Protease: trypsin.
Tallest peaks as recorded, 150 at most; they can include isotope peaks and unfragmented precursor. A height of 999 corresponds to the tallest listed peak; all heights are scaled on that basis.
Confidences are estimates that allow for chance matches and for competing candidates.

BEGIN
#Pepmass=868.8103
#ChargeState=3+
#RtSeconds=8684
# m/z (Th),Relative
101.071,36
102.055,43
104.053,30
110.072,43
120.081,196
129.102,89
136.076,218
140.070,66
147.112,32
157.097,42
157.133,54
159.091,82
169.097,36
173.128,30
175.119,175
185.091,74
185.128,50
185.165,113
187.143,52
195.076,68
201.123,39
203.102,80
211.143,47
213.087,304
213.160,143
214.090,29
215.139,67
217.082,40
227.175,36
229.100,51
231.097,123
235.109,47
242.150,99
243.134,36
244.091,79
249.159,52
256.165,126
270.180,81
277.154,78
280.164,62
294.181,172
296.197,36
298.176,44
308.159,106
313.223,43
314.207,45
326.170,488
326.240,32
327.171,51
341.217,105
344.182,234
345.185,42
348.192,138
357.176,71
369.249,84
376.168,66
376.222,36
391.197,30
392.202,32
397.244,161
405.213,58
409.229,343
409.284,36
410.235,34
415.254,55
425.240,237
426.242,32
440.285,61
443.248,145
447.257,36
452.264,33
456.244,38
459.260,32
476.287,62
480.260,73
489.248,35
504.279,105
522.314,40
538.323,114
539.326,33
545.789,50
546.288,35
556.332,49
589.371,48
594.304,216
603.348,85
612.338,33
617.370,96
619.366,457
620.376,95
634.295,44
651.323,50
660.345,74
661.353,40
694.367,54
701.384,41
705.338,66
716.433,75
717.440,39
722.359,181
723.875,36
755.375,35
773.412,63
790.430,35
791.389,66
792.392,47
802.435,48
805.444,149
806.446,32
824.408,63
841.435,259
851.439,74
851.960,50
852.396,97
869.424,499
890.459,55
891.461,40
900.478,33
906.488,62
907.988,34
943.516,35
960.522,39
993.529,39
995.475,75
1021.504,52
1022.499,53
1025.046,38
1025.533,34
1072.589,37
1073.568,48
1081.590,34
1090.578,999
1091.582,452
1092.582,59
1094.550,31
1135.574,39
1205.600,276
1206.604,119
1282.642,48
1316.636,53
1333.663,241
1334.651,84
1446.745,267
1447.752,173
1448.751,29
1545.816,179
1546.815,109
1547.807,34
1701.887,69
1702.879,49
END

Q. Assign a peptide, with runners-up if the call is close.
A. ETLVLYALGVVLQDPSTWPLPHR, 0.99

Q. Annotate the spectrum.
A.
mz,ion
1090.58,y9+
326.17,b3-H2O+
619.37,y5+
1091.58,y9+ isotope
409.23,y3+
213.09,b2-H2O+
1205.60,y10+
1446.75,y12+
1333.66,y11+
425.24,b4-H2O+
344.18,b3+
136.08,Y immonium
594.30,y10-H2O++
1545.82,y13+
175.12,y1+
1447.75,y12+ isotope
805.44,y6+
443.25,b4+
213.16,int LV
348.19,int LYA
256.17,int GVV
231.10,b2+
1206.60,y10+ isotope
538.32,b5-H2O+
185.17,int LV-CO
1546.82,y13+ isotope
341.22,int VLQ
242.15,int LQ
129.10,int GV-CO
369.25,int LGVV
159.09,W immonium
270.18,int LGV
203.10,a2+
244.09,int QD
277.15,int LY
185.09,int PS
357.18,int LQD
1701.89,y15+
215.14,int TL
773.41,y13++
906.49,y7+
440.29,int VVLQ
1092.58,y9+ 2nd isotope
405.21,int YALG
415.25,a4+
157.13,int AL-CO
1316.64,y11-NH3+
187.14,int TL-CO
249.16,int LY-CO
327.17,b3-H2O+ isotope
545.79,y9++
185.13,int AL
1702.88,y15+ isotope
556.33,b5+
235.11,int YA
211.14,int PL
314.21,int TLV
102.06,a1+
110.07,H immonium
345.19,b3+ isotope
157.10,int GV
701.38,b6-H2O+
522.31,y4+
993.53,y8+
1025.05,y18++
456.24,int VLQD
1072.59,y19-H2O++
101.07,Q immonium
447.26,int VLYA
376.22,int VLY
296.20,int TLV-H2O
723.88,y12++
943.52,y17++
790.43,b7+
546.29,y9++ isotope
1081.59,y19++
1547.81,y13+ 2nd isotope
907.99,y16++
410.24,y3+ isotope
539.33,b5-H2O+ isotope
806.45,y6+ isotope
426.24,b4-H2O+ isotope
392.20,y3-NH3+
214.09,b2-H2O+ isotope
1448.75,y12+ 2nd isotope

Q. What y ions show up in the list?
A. y1, y3, y4, y5, y6, y7, y8, y9, y10, y11, y12, y13, y15, y16, y17, y18 and y19.

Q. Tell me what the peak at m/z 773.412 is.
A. m/z 773.412 = y13++; the last 13 residues (VLQDPSTWPLPHR), charge 2+.

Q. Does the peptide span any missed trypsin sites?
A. Zero.